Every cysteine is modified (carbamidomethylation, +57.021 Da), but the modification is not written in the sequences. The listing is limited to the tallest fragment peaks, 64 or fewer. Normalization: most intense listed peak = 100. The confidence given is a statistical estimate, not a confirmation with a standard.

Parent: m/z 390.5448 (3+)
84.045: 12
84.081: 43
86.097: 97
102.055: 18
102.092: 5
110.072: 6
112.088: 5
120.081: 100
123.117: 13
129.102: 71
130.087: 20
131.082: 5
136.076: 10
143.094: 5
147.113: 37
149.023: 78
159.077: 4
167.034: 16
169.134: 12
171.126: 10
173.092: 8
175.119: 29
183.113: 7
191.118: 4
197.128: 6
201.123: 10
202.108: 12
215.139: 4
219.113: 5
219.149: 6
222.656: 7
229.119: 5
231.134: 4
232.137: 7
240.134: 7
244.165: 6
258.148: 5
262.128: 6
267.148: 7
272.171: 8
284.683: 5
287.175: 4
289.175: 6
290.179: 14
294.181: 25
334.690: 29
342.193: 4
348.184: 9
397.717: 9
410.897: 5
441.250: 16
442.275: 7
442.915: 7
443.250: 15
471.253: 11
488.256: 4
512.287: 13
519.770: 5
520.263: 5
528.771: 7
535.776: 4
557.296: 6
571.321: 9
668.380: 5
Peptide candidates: {"IKEEGTAFFK": "very strong"}
Calculated mass: 1168.6128 Da
Backbone bonds with an ion: 6 of 9
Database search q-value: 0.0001
Protein: peptidylprolyl isomerase (FKB12, D8LKW9)
Organism: Ectocarpus siliculosus
Observed mass: 1168.613 Da
Residues whose order the peaks leave open: K2-G5
Marked peaks:
84.045 Imm-E-H2O
84.081 Imm-K-NH3
86.097 Imm-L/I
102.055 Imm-E
120.081 Imm-F
129.102 y1-H2O+
130.087 y1-NH3+
147.113 y1+
294.181 y2+
441.250 y3+
512.287 y4+
519.770 y9-H2O++
520.263 y9-NH3++
528.771 y9++
557.296 b5+

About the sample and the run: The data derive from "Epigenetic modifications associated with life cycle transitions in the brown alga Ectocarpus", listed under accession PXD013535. Sampled organism(s): Ectocarpus siliculosus. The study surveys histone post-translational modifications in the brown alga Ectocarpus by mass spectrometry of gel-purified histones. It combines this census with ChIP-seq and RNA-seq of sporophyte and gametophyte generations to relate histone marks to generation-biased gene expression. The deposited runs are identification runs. The sample: strain: Ec32; material: histones from isolated nuclei; extract: acid-extracted histones, SDS-PAGE gel band, protease digest. Proteolysis: trypsin. For these measurements the instrument was Q Exactive HF-X and fragmentation was done by HCD.